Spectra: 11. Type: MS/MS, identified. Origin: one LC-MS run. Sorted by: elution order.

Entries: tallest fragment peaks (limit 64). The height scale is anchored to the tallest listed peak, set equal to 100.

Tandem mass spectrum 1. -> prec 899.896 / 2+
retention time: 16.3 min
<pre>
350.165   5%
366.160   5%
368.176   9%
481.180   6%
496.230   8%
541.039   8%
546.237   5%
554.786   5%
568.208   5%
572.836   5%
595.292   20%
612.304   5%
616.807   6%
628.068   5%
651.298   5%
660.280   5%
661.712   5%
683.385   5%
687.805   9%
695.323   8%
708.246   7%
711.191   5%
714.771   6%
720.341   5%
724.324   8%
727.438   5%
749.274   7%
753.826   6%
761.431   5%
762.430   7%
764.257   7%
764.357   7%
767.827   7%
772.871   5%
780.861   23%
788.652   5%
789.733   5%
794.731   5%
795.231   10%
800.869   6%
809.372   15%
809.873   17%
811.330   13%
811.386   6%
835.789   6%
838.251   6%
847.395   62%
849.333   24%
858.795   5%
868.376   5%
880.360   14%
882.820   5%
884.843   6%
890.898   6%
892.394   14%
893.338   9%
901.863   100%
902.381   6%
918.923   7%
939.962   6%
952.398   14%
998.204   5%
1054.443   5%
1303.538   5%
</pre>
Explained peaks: y5 at 595.292 | y6 at 724.324 | b9 at 847.395 | b15^2+ at 780.861 | b16^2+ at 809.372 | b16-NH3^2+ at 800.869 | parent-H2O^2+ at 890.898 | b16^2+ isotope at 809.873
Assignment: SKQGSGSSQPMEVQEGY
Confidence: probable, 90%

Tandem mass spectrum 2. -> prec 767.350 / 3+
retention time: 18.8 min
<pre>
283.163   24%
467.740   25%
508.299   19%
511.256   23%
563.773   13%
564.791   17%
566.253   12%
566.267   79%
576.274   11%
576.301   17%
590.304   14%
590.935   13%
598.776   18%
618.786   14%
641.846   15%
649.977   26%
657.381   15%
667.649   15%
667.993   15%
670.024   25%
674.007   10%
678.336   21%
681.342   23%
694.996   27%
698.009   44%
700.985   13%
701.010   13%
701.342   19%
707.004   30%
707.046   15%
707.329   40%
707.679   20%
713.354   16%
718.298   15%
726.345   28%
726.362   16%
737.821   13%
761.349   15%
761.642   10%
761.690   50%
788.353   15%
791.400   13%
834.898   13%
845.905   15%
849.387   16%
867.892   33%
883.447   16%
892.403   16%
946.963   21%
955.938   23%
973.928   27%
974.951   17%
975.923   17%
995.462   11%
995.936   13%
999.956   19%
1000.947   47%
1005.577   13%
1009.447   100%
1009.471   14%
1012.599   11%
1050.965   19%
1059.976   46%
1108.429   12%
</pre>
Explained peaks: y5 at 566.253 | y7 at 849.387 | y10^2+ at 576.274 | y17^2+ at 955.938 | b13^2+ at 618.786 | b15^2+ at 726.345 | b17^2+ at 867.892 | b19^2+ at 973.928 | b20^2+ at 1009.447 | b21^2+ at 1059.976 | y17-H2O^2+ at 946.963 | b20-NH3^2+ at 1000.947 | b21-H2O^2+ at 1050.965 | parent-H2O^3+ at 761.349 | parent-NH3^3+ at 761.690
Assignment: SGGTSQDTKASESSKPWPDATY
Confidence: probable, 90%

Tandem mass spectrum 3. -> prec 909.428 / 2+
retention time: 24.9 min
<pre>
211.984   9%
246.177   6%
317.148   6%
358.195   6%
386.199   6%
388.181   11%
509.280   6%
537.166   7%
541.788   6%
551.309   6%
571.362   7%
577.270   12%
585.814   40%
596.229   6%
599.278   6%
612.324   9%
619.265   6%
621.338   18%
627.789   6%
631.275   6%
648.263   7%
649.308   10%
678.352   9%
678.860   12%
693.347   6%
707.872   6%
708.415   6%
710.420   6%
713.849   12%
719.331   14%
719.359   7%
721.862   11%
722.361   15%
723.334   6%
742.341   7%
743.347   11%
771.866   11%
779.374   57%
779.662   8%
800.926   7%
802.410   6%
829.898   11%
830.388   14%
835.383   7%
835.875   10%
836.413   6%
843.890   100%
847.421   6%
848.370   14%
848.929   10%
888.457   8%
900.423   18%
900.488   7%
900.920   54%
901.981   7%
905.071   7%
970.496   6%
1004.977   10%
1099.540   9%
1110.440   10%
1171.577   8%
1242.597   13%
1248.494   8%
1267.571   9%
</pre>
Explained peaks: y6 at 648.263 | y7 at 719.331 | y8 at 848.370 | y10 at 1110.440 | b5 at 571.362 | b6 at 708.415 | b8 at 970.496 | b9 at 1099.540 | b10^2+ at 585.814 | b11^2+ at 621.338 | b12^2+ at 678.352 | b13^2+ at 721.862 | b14^2+ at 779.374 | b15^2+ at 843.890 | y6-NH3 at 631.275 | y8-H2O at 830.388 | y13-H2O^2+ at 722.361 | y15-H2O^2+ at 836.413 | b9-NH3^2+ at 541.788 | b10-NH3^2+ at 577.270 | b11-H2O^2+ at 612.324 | b15-NH3^2+ at 835.383 | parent-H2O^2+ at 900.423 | parent-NH3^2+ at 900.920 | b12^2+ isotope at 678.860 | b15-NH3^2+ isotope at 835.875
Assignment: KVETLHDFEAANSDEL
Confidence: secure, 99%

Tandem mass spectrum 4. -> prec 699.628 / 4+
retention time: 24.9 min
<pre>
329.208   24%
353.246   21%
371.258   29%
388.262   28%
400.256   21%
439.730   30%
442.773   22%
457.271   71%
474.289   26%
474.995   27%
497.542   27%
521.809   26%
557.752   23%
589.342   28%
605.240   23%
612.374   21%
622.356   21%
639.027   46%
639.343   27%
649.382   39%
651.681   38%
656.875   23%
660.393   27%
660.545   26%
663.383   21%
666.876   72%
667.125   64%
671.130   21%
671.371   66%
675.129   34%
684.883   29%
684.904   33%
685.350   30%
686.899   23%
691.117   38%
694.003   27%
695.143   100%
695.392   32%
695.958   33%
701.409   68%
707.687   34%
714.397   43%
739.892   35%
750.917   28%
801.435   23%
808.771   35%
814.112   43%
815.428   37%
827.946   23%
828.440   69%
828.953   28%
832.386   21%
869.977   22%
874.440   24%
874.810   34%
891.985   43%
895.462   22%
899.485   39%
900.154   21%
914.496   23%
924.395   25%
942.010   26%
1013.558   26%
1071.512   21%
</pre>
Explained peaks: y13^2+ at 714.397 | y16^2+ at 827.946 | y17^2+ at 891.985 | y23^3+ at 808.771 | y26^3+ at 899.485 | b8 at 815.428 | b9 at 914.496 | b10 at 1013.558 | b13^2+ at 649.382 | b14^2+ at 684.883 | b19^2+ at 942.010 | b24^3+ at 814.112 | y8-H2O at 895.462 | parent-H2O^4+ at 695.143 | parent-NH3^4+ at 695.392
Assignment: VGSKTREGVVQGVASVAEKTKEQASHL
Confidence: probable, 90%

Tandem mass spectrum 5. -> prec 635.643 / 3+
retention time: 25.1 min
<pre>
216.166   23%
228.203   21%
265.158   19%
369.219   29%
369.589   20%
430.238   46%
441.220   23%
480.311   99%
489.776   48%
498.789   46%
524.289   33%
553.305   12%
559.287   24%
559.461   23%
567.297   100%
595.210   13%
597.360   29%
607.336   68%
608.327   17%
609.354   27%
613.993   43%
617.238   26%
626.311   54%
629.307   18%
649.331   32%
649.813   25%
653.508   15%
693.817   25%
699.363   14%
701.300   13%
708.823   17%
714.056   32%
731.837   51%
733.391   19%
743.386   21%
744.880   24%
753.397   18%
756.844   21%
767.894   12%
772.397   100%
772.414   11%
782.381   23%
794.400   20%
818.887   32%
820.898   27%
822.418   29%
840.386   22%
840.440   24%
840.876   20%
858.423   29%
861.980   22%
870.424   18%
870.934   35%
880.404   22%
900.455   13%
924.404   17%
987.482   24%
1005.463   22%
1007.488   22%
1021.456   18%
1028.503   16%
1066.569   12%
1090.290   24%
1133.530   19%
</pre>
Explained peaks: y2 at 265.158 | y6 at 772.397 | y7 at 900.455 | b6 at 743.386 | b7 at 858.423 | b8 at 1005.463 | b9 at 1133.530 | b9^2+ at 567.297 | b12^2+ at 756.844 | b13^2+ at 820.898 | b14^2+ at 870.424 | b7-H2O at 840.386 | b8-H2O at 987.482 | b14^2+ isotope at 870.934
Assignment: LIKNC[Carbamidomethyl]NDFQYESKVF
Confidence: secure, 99%

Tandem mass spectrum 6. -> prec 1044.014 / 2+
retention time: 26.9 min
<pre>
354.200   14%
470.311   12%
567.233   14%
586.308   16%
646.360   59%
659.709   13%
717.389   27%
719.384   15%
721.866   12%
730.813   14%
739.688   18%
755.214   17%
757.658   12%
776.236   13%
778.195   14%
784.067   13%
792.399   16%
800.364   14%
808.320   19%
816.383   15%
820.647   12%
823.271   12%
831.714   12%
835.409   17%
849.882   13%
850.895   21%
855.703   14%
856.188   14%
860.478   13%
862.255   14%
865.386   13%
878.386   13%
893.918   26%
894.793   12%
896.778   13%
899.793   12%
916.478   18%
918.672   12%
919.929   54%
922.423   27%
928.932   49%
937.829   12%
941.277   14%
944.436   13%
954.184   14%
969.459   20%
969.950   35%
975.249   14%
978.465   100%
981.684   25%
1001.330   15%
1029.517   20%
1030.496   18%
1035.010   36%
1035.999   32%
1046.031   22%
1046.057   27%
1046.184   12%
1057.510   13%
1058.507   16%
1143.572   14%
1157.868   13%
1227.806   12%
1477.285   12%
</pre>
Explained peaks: y7 at 646.360 | y8 at 717.389 | y10 at 916.478 | y11 at 1030.496 | y12 at 1143.572 | b8 at 816.383 | b9 at 944.436 | b10 at 1057.510 | b17^2+ at 849.882 | b19^2+ at 928.932 | b20^2+ at 978.465 | b19-H2O^2+ at 919.929 | b20-H2O^2+ at 969.459 | b20-NH3^2+ at 969.950 | a10 at 1029.517 | parent-H2O^2+ at 1035.010 | b10 isotope at 1058.507
Assignment: ASEAEKAEQINQAAGEASAVL
Confidence: probable, 90%

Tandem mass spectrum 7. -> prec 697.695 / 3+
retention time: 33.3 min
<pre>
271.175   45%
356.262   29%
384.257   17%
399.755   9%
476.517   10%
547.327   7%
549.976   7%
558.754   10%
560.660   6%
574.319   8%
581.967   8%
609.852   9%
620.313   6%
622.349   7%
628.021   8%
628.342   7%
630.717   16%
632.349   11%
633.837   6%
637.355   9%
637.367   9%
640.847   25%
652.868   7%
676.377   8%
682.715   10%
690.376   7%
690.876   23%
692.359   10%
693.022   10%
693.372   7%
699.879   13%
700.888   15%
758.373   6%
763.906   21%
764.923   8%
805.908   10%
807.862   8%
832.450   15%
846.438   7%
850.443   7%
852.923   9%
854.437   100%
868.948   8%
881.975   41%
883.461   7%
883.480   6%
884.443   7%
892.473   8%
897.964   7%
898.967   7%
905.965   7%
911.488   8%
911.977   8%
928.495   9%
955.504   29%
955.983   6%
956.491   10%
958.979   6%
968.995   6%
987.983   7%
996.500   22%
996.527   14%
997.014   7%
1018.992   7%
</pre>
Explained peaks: y11^2+ at 699.879 | y13^2+ at 805.908 | y14^2+ at 854.437 | y17^2+ at 996.500 | b7 at 693.372 | b15^2+ at 832.450 | b16^2+ at 881.975 | b17^2+ at 955.504 | y11-H2O^2+ at 690.876 | y16-H2O^2+ at 958.979 | y17-NH3^2+ at 987.983 | y17^2+ isotope at 997.014
Assignment: VGNLPPDIRTKDIEDVFY
Confidence: probable, 90%

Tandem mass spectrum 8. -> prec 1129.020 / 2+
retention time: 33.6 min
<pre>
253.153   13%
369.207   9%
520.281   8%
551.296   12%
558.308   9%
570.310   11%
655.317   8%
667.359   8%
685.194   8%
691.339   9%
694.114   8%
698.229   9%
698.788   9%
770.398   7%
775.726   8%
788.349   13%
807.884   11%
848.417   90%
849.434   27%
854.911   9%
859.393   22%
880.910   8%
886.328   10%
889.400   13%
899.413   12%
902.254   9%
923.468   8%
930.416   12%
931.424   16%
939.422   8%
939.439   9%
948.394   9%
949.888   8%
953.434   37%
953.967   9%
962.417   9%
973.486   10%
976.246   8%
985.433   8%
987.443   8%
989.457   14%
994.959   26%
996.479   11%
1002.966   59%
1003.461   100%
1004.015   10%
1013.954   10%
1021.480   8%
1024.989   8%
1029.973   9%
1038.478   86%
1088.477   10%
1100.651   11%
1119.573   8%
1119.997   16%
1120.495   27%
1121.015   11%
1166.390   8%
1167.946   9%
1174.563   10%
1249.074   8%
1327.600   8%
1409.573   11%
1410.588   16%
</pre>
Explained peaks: y5 at 551.296 | y8 at 848.417 | y12 at 1327.600 | b6 at 558.308 | b8 at 788.349 | b9 at 859.393 | b10 at 930.416 | b11 at 987.443 | b18^2+ at 889.400 | b19^2+ at 953.434 | b20^2+ at 1002.966 | b21^2+ at 1038.478 | b4-NH3 at 369.207 | b7-H2O at 655.317 | b18-NH3^2+ at 880.910 | b21-NH3^2+ at 1029.973 | parent-H2O^2+ at 1119.997 | parent-NH3^2+ at 1120.495 | y8 isotope at 849.434 | b20^2+ isotope at 1003.461 | parent-NH3^2+ isotope at 1121.015
Assignment: KLSGGDDDAAGQFFPEAAQVAY
Confidence: secure, 99%

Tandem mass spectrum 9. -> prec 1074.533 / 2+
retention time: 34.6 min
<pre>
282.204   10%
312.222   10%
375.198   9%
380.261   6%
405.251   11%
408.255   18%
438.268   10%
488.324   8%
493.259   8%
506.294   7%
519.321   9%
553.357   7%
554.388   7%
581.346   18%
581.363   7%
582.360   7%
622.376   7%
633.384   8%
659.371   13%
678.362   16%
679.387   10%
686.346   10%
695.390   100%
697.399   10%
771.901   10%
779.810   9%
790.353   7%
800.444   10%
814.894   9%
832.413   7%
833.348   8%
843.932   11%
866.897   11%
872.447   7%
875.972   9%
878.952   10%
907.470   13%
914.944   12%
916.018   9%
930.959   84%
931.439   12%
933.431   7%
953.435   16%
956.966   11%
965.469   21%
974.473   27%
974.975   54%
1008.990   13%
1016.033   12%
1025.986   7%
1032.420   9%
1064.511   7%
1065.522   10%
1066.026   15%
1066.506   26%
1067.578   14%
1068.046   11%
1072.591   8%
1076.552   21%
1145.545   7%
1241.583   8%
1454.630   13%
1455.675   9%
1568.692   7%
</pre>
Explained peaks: y11 at 1241.583 | y17^2+ at 930.959 | y18^2+ at 974.473 | b6 at 581.346 | b7 at 695.390 | b9 at 907.470 | b17^2+ at 872.447 | b19^2+ at 1008.990 | y18-H2O^2+ at 965.469 | y19-H2O^2+ at 1016.033 | b7-NH3 at 678.362 | parent-H2O^2+ at 1065.522 | parent-NH3^2+ at 1066.026 | b6 isotope at 582.360 | y18^2+ isotope at 974.975
Assignment: VTSPPVNPDPTTADHLTC[Carbamidomethyl]LL
Confidence: probable, 90%

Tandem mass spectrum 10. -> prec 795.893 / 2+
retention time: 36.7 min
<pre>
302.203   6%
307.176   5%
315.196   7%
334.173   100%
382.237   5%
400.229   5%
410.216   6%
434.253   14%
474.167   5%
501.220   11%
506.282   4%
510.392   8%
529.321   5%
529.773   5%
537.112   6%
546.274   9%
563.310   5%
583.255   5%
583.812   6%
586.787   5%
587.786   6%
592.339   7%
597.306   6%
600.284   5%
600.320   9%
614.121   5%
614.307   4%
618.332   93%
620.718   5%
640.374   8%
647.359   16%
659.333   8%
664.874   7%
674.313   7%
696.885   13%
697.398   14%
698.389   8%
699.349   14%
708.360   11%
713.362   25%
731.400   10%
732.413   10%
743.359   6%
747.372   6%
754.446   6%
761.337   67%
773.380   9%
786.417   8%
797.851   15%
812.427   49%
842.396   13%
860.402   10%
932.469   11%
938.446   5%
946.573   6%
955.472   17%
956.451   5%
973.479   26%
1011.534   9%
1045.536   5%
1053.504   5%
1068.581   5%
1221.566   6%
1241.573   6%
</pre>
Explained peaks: y7 at 618.332 | y8 at 731.400 | y10 at 932.469 | y11 at 1045.536 | b6 at 659.333 | b8 at 860.402 | b9 at 973.479 | y7-H2O at 600.284 | y8-H2O at 713.362 | b8-H2O at 842.396 | b9-H2O at 955.472 | b9-NH3 at 956.451 | b10-NH3 at 1053.504 | b12-NH3 at 1241.573
Assignment: SLTDELSNLPSTGGSL
Confidence: probable, 90%

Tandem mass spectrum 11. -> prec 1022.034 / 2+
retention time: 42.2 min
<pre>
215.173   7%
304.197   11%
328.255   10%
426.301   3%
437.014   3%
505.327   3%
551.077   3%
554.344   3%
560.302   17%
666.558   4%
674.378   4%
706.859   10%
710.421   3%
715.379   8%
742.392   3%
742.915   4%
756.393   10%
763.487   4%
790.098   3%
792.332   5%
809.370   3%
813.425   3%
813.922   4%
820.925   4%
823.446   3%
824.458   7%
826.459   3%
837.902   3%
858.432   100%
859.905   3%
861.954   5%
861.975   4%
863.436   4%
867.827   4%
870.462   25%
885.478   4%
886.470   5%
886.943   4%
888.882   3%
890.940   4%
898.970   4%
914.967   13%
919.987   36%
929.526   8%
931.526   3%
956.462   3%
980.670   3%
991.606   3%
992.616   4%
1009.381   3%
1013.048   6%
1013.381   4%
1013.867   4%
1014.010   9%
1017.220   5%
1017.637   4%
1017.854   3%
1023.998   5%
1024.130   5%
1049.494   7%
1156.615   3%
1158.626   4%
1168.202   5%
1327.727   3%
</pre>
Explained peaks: y8 at 1049.494 | y15^2+ at 858.432 | y16^2+ at 914.967 | b7 at 710.421 | b8 at 824.458 | b15^2+ at 820.925 | b16^2+ at 870.462 | b17^2+ at 919.987 | b16-NH3^2+ at 861.954 | parent-H2O^2+ at 1013.048
Assignment: TLIPEGVNGIEERMTVVW
Confidence: probable, 90%

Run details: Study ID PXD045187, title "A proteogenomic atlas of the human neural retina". Source species: Homo sapiens. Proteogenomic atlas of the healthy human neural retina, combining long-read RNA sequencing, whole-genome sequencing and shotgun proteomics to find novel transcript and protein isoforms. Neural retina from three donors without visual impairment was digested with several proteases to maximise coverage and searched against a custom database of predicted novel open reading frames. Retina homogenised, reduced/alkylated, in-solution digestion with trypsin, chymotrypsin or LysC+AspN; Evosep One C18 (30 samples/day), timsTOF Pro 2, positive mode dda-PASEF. The sample: material: neural retina; clinical group: healthy (no visual impairment). Peptides were generated by digestion with chymotrypsin. The experiment used timsTOF Pro 2 as its mass spectrometer.